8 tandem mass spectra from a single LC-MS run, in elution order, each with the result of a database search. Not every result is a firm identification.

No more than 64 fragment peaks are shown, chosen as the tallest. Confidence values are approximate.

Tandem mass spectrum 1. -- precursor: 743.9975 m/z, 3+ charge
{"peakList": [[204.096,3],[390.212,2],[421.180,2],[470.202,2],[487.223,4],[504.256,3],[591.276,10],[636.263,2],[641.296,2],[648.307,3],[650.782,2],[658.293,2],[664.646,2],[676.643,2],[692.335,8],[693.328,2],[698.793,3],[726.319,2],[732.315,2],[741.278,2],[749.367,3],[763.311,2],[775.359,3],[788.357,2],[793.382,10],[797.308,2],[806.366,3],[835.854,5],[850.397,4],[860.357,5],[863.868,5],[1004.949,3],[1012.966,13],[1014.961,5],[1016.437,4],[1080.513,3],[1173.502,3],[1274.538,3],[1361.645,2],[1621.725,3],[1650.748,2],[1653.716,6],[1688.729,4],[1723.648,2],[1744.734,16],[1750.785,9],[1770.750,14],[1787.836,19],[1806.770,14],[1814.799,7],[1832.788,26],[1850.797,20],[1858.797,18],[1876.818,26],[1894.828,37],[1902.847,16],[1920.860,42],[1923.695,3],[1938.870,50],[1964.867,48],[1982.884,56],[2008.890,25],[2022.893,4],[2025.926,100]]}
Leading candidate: unassigned

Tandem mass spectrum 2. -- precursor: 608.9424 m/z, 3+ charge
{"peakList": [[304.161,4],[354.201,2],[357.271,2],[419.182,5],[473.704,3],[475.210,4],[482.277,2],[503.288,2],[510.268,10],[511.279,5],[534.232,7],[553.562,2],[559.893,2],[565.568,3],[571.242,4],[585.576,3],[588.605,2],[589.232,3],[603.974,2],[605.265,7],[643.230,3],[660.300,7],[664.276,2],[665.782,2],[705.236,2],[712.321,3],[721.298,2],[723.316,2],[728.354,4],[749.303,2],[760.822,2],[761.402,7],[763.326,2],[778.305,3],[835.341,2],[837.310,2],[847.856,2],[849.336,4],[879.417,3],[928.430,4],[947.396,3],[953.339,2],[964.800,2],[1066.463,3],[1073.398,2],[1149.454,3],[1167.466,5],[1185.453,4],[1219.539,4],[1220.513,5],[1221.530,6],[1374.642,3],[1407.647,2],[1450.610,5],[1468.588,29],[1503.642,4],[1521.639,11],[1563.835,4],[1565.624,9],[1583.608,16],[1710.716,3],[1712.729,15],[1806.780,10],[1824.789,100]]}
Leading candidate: IKDPDASKPEDWDER + an aluminium ion in place of three protons (+23.958 Da) (site open) - 90%
Interpreted peaks: 1824.789 = precursor; 1468.588 = y12; 1583.608 = y13; 1521.639 = b13; 1565.624 = y13-H2O; 605.265 = y4; 419.182 = y3; 304.161 = y2; 1503.642 = b13-H2O; 571.242 = y14+++; 849.336 = y6; 643.230 = PEDWD internal; 879.417 = b8; 473.704 = y7++; 847.856 = y14-NH3++; 664.276 = b6

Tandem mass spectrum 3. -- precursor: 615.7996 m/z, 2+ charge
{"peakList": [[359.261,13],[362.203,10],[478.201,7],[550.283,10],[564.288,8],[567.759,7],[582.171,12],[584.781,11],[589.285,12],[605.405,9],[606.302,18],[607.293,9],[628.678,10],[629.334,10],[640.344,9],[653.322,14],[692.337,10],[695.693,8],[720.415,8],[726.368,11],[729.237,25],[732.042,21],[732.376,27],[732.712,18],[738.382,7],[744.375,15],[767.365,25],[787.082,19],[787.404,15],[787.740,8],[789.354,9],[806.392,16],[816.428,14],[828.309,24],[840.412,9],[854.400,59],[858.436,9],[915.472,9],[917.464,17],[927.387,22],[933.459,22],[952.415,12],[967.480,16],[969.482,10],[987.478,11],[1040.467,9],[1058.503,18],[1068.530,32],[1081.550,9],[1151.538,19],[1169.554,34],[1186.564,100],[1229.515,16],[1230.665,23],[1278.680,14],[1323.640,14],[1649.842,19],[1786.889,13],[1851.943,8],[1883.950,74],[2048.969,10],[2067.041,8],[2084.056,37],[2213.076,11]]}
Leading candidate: TAAENDFVVLK with an aluminium ion in place of three protons (+23.958 Da) (unlocalised) - 40%
Interpreted peaks: 1058.503 = y9; 744.375 = y6; 359.261 = y3; 987.478 = y8; 726.368 = y6-H2O; 858.436 = y7; 607.293 = precursor-NH3++; 605.405 = y5; 840.412 = y7-H2O

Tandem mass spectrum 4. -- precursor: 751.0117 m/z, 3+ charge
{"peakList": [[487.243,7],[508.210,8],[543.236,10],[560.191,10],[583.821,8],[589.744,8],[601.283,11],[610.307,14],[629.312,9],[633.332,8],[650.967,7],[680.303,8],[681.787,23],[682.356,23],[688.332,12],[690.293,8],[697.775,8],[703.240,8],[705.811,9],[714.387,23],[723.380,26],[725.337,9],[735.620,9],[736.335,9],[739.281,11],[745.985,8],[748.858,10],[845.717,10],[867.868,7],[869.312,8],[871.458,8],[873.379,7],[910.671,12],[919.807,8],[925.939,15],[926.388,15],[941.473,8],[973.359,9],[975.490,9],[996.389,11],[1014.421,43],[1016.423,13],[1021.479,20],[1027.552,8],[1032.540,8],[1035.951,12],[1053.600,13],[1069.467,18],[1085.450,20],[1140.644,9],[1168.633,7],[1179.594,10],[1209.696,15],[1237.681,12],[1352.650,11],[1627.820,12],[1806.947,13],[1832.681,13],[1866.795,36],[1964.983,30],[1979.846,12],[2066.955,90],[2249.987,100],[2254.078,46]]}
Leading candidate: unknown

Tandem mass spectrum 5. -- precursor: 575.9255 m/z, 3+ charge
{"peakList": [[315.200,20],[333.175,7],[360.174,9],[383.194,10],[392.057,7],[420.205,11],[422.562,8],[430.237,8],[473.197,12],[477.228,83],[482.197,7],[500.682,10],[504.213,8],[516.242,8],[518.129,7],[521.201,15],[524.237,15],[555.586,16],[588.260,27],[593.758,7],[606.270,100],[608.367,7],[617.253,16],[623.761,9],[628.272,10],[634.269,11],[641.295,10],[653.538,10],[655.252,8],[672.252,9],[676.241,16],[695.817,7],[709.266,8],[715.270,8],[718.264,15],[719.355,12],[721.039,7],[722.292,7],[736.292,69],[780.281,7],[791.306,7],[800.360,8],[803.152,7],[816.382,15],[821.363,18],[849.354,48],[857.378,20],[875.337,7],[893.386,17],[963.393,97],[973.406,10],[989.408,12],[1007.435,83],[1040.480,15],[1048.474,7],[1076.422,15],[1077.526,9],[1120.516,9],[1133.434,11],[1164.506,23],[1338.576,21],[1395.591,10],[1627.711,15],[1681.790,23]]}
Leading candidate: VDIDTPDINIEGSEGK plus an aluminium ion in place of three protons (+23.958 Da), site not determined - 40%
Interpreted peaks: 606.270 = y6; 1007.435 = b9; 477.228 = y5; 588.260 = y6-H2O; 1164.506 = y11-H2O; 893.386 = b8; 816.382 = y8-NH3; 989.408 = b9-H2O; 719.355 = y7; 420.205 = y4; 1120.516 = b10; 333.175 = y3

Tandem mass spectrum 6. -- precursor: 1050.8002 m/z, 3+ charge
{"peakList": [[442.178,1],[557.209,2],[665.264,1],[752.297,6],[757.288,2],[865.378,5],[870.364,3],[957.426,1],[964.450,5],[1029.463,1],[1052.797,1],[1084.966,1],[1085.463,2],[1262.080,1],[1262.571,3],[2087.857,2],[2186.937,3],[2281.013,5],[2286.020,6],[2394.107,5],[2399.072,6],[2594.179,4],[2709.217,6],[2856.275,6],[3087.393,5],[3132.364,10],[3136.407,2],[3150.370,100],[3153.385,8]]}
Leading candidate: MFFDAELSQM(diox)QTHVSDTSVVLSM(ox)DNNR - 15%; M(diox)FFDAELSQMQTHVSDTSVVLSM(ox)DNNR - 15%
Same sequence; the site is what is uncertain.
Interpreted peaks for the leading candidate: 3150.370 = precursor; 2399.072 = b21; 2286.020 = b20; 752.297 = y6; 865.378 = y7; 964.450 = y8; 2186.937 = b19; 1085.463 = b19-NH3++; 2087.857 = b18; 1084.966 = b19-H2O++; 1029.463 = precursor-CH4SO+++; 665.264 = y5

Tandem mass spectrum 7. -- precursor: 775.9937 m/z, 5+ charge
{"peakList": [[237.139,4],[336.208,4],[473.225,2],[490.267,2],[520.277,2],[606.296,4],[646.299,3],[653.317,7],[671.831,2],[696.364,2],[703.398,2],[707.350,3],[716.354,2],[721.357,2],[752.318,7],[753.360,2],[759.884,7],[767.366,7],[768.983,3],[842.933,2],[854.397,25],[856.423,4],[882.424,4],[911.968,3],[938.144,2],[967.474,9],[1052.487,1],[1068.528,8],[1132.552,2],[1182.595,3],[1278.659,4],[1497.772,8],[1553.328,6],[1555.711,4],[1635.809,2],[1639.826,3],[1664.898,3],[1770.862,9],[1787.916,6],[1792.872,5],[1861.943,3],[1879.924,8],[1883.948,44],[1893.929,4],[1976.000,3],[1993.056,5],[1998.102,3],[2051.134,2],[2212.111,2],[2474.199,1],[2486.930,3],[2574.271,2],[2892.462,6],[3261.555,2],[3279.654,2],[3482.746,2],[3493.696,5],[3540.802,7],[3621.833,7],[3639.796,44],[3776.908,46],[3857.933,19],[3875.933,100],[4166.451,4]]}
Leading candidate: VHVGDEDFVHLR(me)VFQSLPHENKPLTLSNYQTNK - 30%
Interpreted peaks: 3776.908 = y32; 3639.796 = y31; 1883.948 = y16; 854.397 = y7; 967.474 = y8; 1770.862 = y30++; 1879.924 = b16; 1068.528 = y9; 752.318 = b7; 3621.833 = y31-H2O; 767.366 = y6; 3540.802 = y30; 653.317 = y5; 2892.462 = b25-NH3; 1993.056 = b17; 1278.659 = y11; 237.139 = b2; 336.208 = b3; 606.296 = PHENK internal; 1861.943 = b16-H2O; 1976.000 = b17-NH3; 2212.111 = y19; 490.267 = y4

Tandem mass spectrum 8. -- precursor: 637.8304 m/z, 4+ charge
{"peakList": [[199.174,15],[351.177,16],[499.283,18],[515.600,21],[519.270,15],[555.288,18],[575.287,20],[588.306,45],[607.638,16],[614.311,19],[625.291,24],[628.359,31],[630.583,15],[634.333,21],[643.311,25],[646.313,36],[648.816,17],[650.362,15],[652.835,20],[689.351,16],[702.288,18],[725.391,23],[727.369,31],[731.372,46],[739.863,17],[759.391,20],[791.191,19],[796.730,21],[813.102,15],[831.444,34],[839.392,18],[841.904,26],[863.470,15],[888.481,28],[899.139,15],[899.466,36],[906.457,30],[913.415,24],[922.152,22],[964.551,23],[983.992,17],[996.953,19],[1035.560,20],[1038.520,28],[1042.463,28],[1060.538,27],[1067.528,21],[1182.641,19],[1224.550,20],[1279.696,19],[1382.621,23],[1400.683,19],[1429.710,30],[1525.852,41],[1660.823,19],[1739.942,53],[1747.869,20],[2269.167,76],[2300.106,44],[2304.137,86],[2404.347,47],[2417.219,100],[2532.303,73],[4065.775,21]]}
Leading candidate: none found

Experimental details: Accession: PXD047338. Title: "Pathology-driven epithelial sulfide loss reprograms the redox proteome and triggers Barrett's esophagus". Sampled organism(s): Homo sapiens. Conditions of this sample: material: esophageal biopsy. Digestion was done with trypsin. Mass spectrometer: timsTOF Pro 2.